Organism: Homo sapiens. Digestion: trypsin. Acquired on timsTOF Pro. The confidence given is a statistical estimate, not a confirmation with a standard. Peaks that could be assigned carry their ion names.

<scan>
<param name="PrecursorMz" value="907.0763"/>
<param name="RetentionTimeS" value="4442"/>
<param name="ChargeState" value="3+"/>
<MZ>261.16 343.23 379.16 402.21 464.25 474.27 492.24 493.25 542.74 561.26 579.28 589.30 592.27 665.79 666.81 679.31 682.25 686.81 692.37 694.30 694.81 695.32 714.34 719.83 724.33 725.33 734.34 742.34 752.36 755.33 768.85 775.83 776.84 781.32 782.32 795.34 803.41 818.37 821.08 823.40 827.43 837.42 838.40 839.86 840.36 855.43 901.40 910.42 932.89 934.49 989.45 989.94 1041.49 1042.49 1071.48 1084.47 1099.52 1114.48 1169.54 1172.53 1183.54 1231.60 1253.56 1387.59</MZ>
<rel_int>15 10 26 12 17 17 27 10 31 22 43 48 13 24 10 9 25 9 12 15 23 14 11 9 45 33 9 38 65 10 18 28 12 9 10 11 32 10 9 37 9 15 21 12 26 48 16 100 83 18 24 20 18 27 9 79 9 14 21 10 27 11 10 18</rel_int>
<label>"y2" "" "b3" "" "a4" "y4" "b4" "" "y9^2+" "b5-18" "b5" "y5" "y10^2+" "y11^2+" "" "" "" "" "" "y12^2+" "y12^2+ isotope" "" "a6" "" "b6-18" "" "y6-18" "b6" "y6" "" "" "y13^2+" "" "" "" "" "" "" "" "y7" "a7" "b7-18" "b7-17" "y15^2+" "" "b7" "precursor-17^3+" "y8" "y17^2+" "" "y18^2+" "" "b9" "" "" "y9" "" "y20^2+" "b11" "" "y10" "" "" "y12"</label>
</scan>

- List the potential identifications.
  YTNLSYIGEGAYGM[+15.9949]VC[+71.0371]SAYDNVNK (near certain)